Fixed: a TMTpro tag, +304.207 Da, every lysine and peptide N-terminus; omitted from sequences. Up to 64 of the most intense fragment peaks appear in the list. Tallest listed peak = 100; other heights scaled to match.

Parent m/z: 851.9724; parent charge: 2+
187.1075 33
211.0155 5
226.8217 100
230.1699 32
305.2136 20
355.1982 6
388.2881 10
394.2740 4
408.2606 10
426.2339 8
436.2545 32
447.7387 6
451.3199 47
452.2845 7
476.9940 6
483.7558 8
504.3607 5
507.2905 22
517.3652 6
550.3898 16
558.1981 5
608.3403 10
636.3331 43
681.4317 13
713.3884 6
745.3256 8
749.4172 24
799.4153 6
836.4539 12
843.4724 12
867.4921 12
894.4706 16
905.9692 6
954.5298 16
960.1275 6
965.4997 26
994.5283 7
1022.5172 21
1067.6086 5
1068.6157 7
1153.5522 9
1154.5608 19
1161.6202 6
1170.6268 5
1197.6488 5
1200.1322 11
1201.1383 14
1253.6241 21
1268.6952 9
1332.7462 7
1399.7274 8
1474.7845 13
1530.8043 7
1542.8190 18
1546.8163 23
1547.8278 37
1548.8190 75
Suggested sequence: MAEISGEMVK (0.99)
PTMs: only the fixed ones
Molecular formula: C61[13C]14H129N13[15N]4O22S2
Share of listed intensity explained: 34%
Cleavages seen: 8 of 9
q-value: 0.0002
Measured neutral mass: 1701.930 Da
Residues the ladder does not order: G6-E7
Peak assignments:
y(1) +K	451.3199
y(2) +V	550.3898
y(3) +M	681.4317
y(5) +GE	867.4921
y(6) +S	954.5298
y(7) +I	1067.6086
b(1) +M	436.2545
b(2) +A	507.2905
b(3) +E	636.3331
b(4) +I	749.4172
b(5) +S	836.4539
b(7) +GE	1022.5172
b(8) +M	1153.5522
a(1)	408.2606
a(3)	608.3403
intact tag	305.2136

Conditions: The digesting enzyme was trypsin. Spectra from Orbitrap Fusion Lumos.